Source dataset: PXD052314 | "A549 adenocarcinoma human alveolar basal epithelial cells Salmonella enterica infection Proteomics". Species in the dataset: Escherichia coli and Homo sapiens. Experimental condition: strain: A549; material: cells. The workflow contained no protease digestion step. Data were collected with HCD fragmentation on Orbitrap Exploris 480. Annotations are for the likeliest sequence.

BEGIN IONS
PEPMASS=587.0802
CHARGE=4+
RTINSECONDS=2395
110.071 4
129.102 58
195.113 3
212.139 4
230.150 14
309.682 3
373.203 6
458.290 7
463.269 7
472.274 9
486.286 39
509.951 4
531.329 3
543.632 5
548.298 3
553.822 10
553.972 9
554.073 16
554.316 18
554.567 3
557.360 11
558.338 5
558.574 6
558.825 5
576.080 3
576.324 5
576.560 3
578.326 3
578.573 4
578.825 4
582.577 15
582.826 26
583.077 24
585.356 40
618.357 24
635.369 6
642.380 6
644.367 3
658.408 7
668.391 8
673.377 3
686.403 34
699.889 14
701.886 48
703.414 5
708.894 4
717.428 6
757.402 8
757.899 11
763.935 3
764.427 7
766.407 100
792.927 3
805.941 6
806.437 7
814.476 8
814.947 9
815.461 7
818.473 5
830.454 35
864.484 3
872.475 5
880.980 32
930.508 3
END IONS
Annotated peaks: {"531.329": "y4", "618.357": "y5 +S", "309.682": "y5²⁺", "717.428": "y6 +V", "818.473": "y7 +T", "673.377": "y11²⁺", "701.886": "y12²⁺ +G", "766.407": "y13²⁺ +E", "830.454": "y14²⁺ +K", "553.972": "y14³⁺", "880.980": "y15²⁺ +T", "930.508": "y16²⁺ +V", "373.203": "b3 +RIC", "486.286": "b4 +I", "585.356": "b5 +V", "686.403": "b6 +T", "472.274": "b8²⁺ +KE", "764.427": "b13²⁺", "509.951": "b13³⁺", "814.947": "b14²⁺ +T", "543.632": "b14³⁺", "864.484": "b15²⁺ +V", "757.402": "y13-H2O²⁺", "757.899": "y13-NH3²⁺", "872.475": "y15-NH3²⁺", "668.391": "b6-H2O", "463.269": "b8-H2O²⁺", "805.941": "b14-H2O²⁺", "806.437": "b14-NH3²⁺", "458.290": "a4", "557.360": "a5", "658.408": "a6", "582.577": "p-H2O⁴⁺", "582.826": "p-NH3⁴⁺", "212.139": "TK-H2O internal", "230.150": "TK internal", "583.077": "p-NH3⁴⁺ M+1"}
Leading candidate: RICIVTKEGIREETVSLRKD [99%]
Calculated monoisotopic mass: 2344.2897 Da; Share of listed intensity explained: 74%; Bonds covered: 11 of 19; Precursor neutral mass: 2344.292 Da